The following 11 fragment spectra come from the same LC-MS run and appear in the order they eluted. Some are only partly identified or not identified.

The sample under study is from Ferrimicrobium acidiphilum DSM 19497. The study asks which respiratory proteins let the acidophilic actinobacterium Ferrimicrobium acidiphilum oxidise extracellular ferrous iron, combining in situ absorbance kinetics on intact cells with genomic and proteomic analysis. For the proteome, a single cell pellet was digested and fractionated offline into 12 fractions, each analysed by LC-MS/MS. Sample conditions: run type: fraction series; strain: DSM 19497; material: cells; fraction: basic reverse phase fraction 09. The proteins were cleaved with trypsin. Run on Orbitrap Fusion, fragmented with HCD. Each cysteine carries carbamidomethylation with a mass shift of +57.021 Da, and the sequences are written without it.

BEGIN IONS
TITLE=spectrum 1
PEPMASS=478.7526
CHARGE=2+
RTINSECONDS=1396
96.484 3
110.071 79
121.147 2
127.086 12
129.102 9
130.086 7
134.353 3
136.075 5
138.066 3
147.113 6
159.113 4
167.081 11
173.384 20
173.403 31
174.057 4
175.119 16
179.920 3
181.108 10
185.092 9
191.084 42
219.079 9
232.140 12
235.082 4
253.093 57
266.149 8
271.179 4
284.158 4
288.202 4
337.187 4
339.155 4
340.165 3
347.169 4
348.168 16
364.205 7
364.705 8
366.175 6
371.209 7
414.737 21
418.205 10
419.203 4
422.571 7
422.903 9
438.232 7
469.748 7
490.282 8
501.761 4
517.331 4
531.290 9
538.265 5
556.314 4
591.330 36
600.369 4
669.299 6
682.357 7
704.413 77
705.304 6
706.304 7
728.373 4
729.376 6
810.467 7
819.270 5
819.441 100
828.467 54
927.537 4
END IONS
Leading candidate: HDITAMIR
Posterior probability: 0.99
Alternative assignments: none in contention
Calculated monoisotopic mass: 955.4909 Da; Explained intensity: 49%; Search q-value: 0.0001; From protein: Mycothiol S-conjugate amidase (mca4, A0A0D8FSH4); Taxon: Ferrimicrobium acidiphilum
Peak labels: [(819.441, "y(7)"), (110.071, "imm H"), (704.413, "y(6)"), (253.093, "b(2)"), (591.330, "y(5)"), (175.119, "y(1)"), (348.168, "b(3)-H2O"), (490.282, "y(4)"), (469.748, "parent-H2O++"), (669.299, "b(6)"), (366.175, "b(3)"), (538.265, "b(5)"), (271.179, "y(2)-NH3"), (288.202, "y(2)"), (235.082, "b(2)-H2O")]

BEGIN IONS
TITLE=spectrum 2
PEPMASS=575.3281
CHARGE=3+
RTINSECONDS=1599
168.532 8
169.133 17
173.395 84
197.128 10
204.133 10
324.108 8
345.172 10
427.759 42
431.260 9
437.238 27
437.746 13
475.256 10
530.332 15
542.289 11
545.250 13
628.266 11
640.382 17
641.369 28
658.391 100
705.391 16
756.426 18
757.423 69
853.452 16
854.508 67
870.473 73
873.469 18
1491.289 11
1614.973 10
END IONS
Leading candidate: LKDQGTLNPVQVNIGK
Posterior probability: 0.90
Alternative assignments: none in contention
Calculated monoisotopic mass: 1722.9628 Da; Explained intensity: 57%; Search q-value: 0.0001; From protein: Acyl-CoA dehydrogenase (mmgC4, A0A0D8FS98); Taxon: Ferrimicrobium acidiphilum
Peak labels: [(658.391, "y(6)"), (870.473, "b(8)"), (854.508, "y(8)"), (427.759, "y(8)++"), (641.369, "y(6)-NH3"), (756.426, "b(7)"), (169.133, "internal PV-CO"), (853.452, "b(8)-NH3"), (530.332, "y(5)"), (542.289, "b(5)"), (204.133, "y(2)"), (197.128, "internal PV"), (475.256, "b(9)-H2O++"), (431.260, "y(4)")]

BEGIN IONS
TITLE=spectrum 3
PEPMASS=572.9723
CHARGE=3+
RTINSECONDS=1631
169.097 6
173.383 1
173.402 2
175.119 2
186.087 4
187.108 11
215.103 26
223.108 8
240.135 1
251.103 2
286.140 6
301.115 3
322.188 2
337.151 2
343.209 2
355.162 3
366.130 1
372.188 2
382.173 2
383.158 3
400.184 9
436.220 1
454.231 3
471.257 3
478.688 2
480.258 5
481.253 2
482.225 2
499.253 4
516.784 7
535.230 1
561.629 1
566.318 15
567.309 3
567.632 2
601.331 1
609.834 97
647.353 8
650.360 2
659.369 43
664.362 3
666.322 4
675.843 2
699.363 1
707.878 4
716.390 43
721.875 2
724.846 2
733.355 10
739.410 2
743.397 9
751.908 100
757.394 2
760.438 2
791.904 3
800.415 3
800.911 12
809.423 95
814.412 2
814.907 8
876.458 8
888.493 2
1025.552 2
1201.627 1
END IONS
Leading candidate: VDANVSVRPIGETGFR
Posterior probability: 0.99
Alternative assignments: none in contention
Calculated monoisotopic mass: 1715.8955 Da; Explained intensity: 85%; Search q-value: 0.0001; From protein: Aspartyl/glutamyl-tRNA(Asn/Gln) amidotransferase subunit B (gatB, A0A0D8FYL8); Taxon: Ferrimicrobium acidiphilum
Peak labels: [(751.908, "y(14)++"), (609.834, "y(11)++"), (809.423, "y(15)++"), (716.390, "y(13)++"), (659.369, "y(12)++"), (215.103, "b(2)"), (566.318, "y(10)++"), (800.911, "y(15)-NH3++"), (187.108, "a(2)"), (743.397, "y(14)-NH3++"), (400.184, "b(4)"), (876.458, "y(8)"), (516.784, "y(9)++"), (286.140, "b(3)"), (480.258, "y(4)"), (707.878, "y(13)-NH3++"), (666.322, "y(6)"), (499.253, "b(5)"), (186.087, "internal AN"), (301.115, "internal DAN"), (383.158, "b(4)-NH3"), (471.257, "a(5)"), (800.415, "y(15)-H2O++"), (372.188, "a(4)"), (382.173, "b(4)-H2O"), (482.225, "b(5)-NH3"), (175.119, "y(1)"), (650.360, "y(12)-H2O++"), (343.209, "internal SVR"), (322.188, "y(2)"), (1201.627, "y(11)-NH3")]
Probable co-eluting peptide: SYDMGHHQLPVEFR, 3+, precursor 572.60. Ions: b(2) 251.103, b(3) 366.130, y(5) 647.353, y(6) 760.438, y(7) 888.493, y(8) 1025.552

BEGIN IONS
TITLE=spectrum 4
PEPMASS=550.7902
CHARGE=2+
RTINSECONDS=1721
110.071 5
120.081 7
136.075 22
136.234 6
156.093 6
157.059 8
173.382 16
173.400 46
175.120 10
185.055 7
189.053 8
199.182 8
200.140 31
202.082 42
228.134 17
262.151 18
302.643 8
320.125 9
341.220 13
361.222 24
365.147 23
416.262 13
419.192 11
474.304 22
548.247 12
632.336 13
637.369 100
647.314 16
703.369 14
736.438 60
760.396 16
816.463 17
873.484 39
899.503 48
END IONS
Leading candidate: SNYVYLSVR
Posterior probability: 0.99
Alternative assignments: none in contention
Calculated monoisotopic mass: 1099.5662 Da; Explained intensity: 50%; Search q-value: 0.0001; From protein: Processive diacylglycerol beta-glucosyltransferase (ugtP, A0A0D8FUT6); Taxon: Ferrimicrobium acidiphilum
Peak labels: [(637.369, "y(5)"), (736.438, "y(6)"), (899.503, "y(7)"), (202.082, "b(2)"), (361.222, "y(3)"), (365.147, "b(3)"), (136.075, "imm Y"), (474.304, "y(4)"), (175.120, "y(1)"), (185.055, "b(2)-NH3")]

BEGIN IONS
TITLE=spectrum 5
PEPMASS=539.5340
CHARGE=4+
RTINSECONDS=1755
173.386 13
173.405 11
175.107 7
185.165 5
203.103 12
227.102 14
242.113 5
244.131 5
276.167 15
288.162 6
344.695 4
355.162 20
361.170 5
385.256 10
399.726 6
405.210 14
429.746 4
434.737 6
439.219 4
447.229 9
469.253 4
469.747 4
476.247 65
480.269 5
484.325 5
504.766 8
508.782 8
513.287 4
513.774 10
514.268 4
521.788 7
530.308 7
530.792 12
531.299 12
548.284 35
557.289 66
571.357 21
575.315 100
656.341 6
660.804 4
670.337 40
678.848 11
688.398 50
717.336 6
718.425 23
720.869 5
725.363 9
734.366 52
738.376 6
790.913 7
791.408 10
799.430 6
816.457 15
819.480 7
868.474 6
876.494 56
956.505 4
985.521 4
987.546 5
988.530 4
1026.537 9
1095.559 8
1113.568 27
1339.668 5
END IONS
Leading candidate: KAELAHFASASPEQIVAETR
Posterior probability: 0.99
Alternative assignments: none in contention
Calculated monoisotopic mass: 2154.1069 Da; Explained intensity: 68%; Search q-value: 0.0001; From protein: Glutamine synthetase (glnA1, A0A0D8FVU3); Taxon: Ferrimicrobium acidiphilum
Peak labels: [(575.315, "y(5)"), (557.289, "b(11)++"), (476.247, "y(4)"), (734.366, "b(14)++"), (688.398, "y(6)"), (670.337, "b(13)++"), (548.284, "y(15)+++"), (1113.568, "b(11)"), (355.162, "internal PEQ"), (276.167, "y(2)"), (816.457, "y(7)"), (227.102, "internal PE"), (405.210, "y(3)"), (513.774, "b(10)++"), (791.408, "b(15)++ isotope"), (725.363, "b(14)-H2O++"), (447.229, "b(13)+++"), (1026.537, "b(10)"), (504.766, "b(10)-H2O++"), (1095.559, "b(11)-H2O"), (521.788, "y(9)++"), (790.913, "b(15)++"), (288.162, "y(5)++"), (868.474, "b(8)"), (434.737, "b(8)++"), (399.726, "y(7)-H2O++"), (799.430, "y(7)-NH3"), (1339.668, "b(13)"), (469.747, "b(9)-NH3++"), (469.253, "b(9)-H2O++")]
Probable co-eluting peptide: TTGTFSVPIR, 2+, precursor 539.80. Ions: b(2) 203.103, b(4) 361.170, y(3) 385.256, y(4) 484.325, y(5) 571.357, y(6) 718.425, y(8) 876.494

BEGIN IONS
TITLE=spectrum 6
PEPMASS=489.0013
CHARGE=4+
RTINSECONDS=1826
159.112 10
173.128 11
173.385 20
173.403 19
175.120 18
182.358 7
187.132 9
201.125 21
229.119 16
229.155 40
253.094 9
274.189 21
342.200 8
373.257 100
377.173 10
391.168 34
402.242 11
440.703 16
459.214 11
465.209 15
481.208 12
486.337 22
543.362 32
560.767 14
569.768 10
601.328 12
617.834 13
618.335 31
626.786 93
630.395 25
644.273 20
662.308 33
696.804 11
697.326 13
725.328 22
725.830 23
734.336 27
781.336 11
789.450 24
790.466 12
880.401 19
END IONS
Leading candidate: HDLDYHVLGSDASGIVVR
Posterior probability: 0.99
Alternative assignments: none in contention
Calculated monoisotopic mass: 1951.9752 Da; Explained intensity: 67%; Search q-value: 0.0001; From protein: Crotonyl-CoA reductase (ccr, A0A0D8FTF6); Taxon: Ferrimicrobium acidiphilum
Peak labels: [(373.257, "y(3)"), (626.786, "b(11)++"), (391.168, "b(6)++"), (662.308, "b(12)++"), (543.362, "y(5)"), (734.336, "b(14)++"), (630.395, "y(6)"), (725.830, "b(14)-H2O++ isotope"), (725.328, "b(14)-H2O++"), (486.337, "y(4)"), (274.189, "y(2)"), (201.125, "internal DL-CO"), (644.273, "b(5)"), (880.401, "b(7)"), (175.120, "y(1)"), (440.703, "b(7)++"), (229.119, "internal DL"), (481.208, "b(4)"), (781.336, "b(6)"), (696.804, "b(13)-H2O++"), (187.132, "y(3)++"), (253.094, "b(2)")]

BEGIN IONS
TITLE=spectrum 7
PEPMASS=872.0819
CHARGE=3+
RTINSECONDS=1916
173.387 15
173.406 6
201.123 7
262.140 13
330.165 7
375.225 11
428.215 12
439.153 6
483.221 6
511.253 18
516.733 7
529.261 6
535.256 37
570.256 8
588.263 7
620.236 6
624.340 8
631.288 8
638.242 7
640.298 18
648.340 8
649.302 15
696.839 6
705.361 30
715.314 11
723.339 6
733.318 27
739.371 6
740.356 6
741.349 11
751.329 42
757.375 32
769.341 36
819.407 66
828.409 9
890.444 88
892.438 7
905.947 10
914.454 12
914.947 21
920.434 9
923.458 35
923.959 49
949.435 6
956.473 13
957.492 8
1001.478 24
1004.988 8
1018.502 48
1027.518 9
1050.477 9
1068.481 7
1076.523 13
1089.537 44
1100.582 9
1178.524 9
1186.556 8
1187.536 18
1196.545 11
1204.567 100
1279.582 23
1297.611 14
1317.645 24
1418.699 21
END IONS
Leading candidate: LSGSSSSYPTTQTLDAQANGLCLDK
Posterior probability: 0.99
Alternative assignments: none in contention
Calculated monoisotopic mass: 2613.2228 Da; Explained intensity: 71%; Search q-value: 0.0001; From protein: Septum formation-related domain-containing protein (FEAC_27440, A0A0D8FRB0); Taxon: Ferrimicrobium acidiphilum
Peak labels: [(1204.567, "y(11)"), (890.444, "y(8)"), (819.407, "y(7)"), (923.959, "y(17)++ isotope"), (1018.502, "y(9)"), (1089.537, "y(10)"), (751.329, "b(8)-H2O"), (535.256, "y(4)"), (769.341, "b(8)"), (923.458, "y(17)++"), (705.361, "y(6)"), (1317.645, "y(12)"), (1001.478, "y(9)-NH3"), (1279.582, "b(13)-H2O"), (1418.699, "y(13)"), (914.947, "y(17)-NH3++"), (1187.536, "y(11)-NH3"), (262.140, "y(2)"), (914.454, "y(17)-H2O++"), (428.215, "internal PTTQ"), (375.225, "y(3)"), (1196.545, "b(12)"), (1050.477, "b(11)-H2O"), (648.340, "y(5)"), (1004.988, "y(18)++"), (1186.556, "y(11)-H2O"), (201.123, "b(2)"), (1068.481, "b(11)"), (588.263, "b(7)-H2O"), (330.165, "internal TLD"), (949.435, "b(10)-H2O"), (529.261, "internal PTTQT")]

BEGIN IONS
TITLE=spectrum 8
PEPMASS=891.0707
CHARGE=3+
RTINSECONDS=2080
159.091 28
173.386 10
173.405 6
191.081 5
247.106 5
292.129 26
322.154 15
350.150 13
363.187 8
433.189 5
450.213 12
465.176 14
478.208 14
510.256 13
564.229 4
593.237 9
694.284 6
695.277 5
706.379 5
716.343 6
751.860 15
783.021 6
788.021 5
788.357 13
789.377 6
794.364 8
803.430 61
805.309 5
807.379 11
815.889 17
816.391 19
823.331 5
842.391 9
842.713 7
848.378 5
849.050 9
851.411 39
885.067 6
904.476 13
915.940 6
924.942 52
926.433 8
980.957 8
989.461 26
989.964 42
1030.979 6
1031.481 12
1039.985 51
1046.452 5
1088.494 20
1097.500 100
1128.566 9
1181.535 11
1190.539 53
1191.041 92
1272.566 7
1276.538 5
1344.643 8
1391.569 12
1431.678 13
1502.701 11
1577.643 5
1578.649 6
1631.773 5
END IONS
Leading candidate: GAYWDTEFAQASSESHTPPVFTDK
Posterior probability: 0.99
Alternative assignments: none in contention
Calculated monoisotopic mass: 2670.1874 Da; Explained intensity: 85%; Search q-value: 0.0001; From protein: L-glutamate gamma-semialdehyde dehydrogenase (rocA2, A0A0D8FUP3); Taxon: Ferrimicrobium acidiphilum
Peak labels: [(1097.500, "y(20)++"), (1191.041, "y(21)++ isotope"), (803.430, "y(7)"), (1190.539, "y(21)++"), (924.942, "y(17)++"), (1039.985, "y(19)++"), (989.964, "y(18)++ isotope"), (851.411, "y(16)++"), (159.091, "imm W"), (292.129, "b(3)"), (989.461, "y(18)++"), (1088.494, "y(20)-H2O++"), (816.391, "y(15)++ isotope"), (815.889, "y(15)++"), (751.860, "y(14)++"), (322.154, "internal YW-CO"), (465.176, "internal YWD"), (478.208, "b(4)"), (1431.678, "y(13)"), (904.476, "y(8)"), (350.150, "internal YW"), (510.256, "y(4)"), (1031.481, "y(19)-NH3++"), (450.213, "a(4)"), (1502.701, "y(14)"), (807.379, "y(15)-NH3++"), (1181.535, "y(21)-H2O++"), (1128.566, "y(10)"), (593.237, "b(5)"), (1344.643, "y(12)"), (980.957, "y(18)-NH3++"), (363.187, "y(3)"), (716.343, "y(13)++"), (694.284, "b(6)"), (885.067, "parent-H2O+++"), (915.940, "y(17)-H2O++"), (1030.979, "y(19)-H2O++"), (848.378, "y(22)+++"), (823.331, "b(7)"), (706.379, "y(6)"), (805.309, "b(7)-H2O")]

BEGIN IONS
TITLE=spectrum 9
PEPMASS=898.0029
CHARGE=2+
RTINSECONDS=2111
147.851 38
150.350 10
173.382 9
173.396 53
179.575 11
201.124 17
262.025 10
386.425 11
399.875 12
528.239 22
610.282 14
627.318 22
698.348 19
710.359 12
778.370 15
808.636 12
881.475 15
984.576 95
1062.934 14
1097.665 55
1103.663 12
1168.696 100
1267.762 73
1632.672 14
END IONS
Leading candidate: AANGDVVAISPIIAGEAVK
Posterior probability: 0.60
Alternative assignments: none in contention
Peak labels: [(1168.696, "y(12)"), (984.576, "y(10)"), (1267.762, "y(13)"), (1097.665, "y(11)"), (627.318, "b(7)"), (528.239, "b(6)"), (698.348, "b(8)"), (201.124, "internal IS"), (610.282, "b(7)-NH3")]

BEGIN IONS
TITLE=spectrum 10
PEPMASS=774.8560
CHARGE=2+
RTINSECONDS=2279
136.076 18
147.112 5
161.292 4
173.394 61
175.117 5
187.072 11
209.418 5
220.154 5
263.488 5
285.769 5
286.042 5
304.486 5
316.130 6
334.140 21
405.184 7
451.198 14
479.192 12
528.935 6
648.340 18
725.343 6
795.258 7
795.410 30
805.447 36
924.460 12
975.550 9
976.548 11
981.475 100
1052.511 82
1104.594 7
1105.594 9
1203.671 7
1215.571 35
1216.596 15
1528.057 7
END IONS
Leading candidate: EGFYAGEFGAELMK
Posterior probability: 0.99
Alternative assignments: none in contention
Calculated monoisotopic mass: 1547.6966 Da; Explained intensity: 59%; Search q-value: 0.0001; From protein: Putative gamma-glutamyltransferase YwrD (ywrD, A0A0D8FZ09); Taxon: Ferrimicrobium acidiphilum
Peak labels: [(981.475, "y(9)"), (1052.511, "y(10)"), (1215.571, "y(11)"), (795.410, "y(7)"), (334.140, "b(3)"), (136.076, "imm Y"), (648.340, "y(6)"), (924.460, "y(8)"), (479.192, "b(4)-H2O"), (187.072, "b(2)"), (316.130, "b(3)-H2O"), (147.112, "y(1)")]
Probable co-eluting peptide: AGTDVEGIPIFDSVK, 2+, precursor 774.40. Ions: y(7) 805.447, y(9) 975.550, y(10) 1104.594, y(11) 1203.671

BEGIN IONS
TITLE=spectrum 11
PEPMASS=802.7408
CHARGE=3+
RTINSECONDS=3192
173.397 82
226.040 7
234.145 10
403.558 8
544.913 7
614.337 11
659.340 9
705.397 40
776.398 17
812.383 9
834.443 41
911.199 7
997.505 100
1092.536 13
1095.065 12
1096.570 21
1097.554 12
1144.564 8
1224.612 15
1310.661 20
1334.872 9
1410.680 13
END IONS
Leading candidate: FAPSPLYTSFAQVYEGVMALSK
Posterior probability: 0.90
Alternative assignments: none in contention
Calculated monoisotopic mass: 2405.1977 Da; Explained intensity: 50%; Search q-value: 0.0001; From protein: Kynureninase (kynU, A0A0D8FX77); Taxon: Ferrimicrobium acidiphilum
Peak labels: [(997.505, "y(9)"), (834.443, "y(8)"), (705.397, "y(7)"), (1096.570, "y(10)"), (776.398, "b(7)"), (234.145, "y(2)"), (659.340, "internal PSPLYT")]